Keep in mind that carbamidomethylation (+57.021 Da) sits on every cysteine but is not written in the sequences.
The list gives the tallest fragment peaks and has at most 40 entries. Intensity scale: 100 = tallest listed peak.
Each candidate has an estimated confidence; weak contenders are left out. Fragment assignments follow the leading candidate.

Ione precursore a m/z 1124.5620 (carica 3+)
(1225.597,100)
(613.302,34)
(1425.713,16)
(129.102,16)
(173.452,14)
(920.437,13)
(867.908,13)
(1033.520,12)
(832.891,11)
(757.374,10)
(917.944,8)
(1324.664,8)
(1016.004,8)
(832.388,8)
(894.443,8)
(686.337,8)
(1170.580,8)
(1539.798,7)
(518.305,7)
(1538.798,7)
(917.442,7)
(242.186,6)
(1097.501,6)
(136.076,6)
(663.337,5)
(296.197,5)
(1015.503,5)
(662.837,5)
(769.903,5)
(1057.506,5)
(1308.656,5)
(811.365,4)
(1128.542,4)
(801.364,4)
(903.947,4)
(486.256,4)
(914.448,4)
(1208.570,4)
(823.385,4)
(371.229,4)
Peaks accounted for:
518.305  y4
894.443  y7
1057.506  y8
1128.542  y9
1225.597  y10
613.302  y10++
1324.664  y11
662.837  y11++
1425.713  y12
1538.798  y13
769.903  y13++
242.186  b2
371.229  b3
486.256  b4
686.337  b6
757.374  b7
920.437  b8
1033.520  b9
832.388  b15++
867.908  b16++
917.442  b17++
129.102  y1-H2O
1208.570  y10-NH3
1015.503  b9-H2O
823.385  b15-H2O++
1016.004  b19-NH3++
136.076  imm(Y)
663.337  y11++ iso1
832.891  b15++ iso1
917.944  b17++ iso1
1539.798  y13 iso1
Interpretation: LKEDAEAYLGEEVTDAVITVPAYFNDSQRK
How sure: near certain
Modifications: none
Molecular formula: C149H231N37O52
Calculated monoisotopic mass: 3370.6569 Da
Share of listed intensity explained: 87%
Bonds covered: 17 of 29
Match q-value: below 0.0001
Measured neutral mass: 3370.664 Da

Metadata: Organisms in this study: Sulfurospirillum multivorans and Sulfurospirillum cavolei NBRC 109482. Experimental condition: material: cells; extract: crude extract, short SDS gel cleanup. Protein digestion was performed with trypsin. Fragment spectra were generated by HCD and measured on Orbitrap Fusion.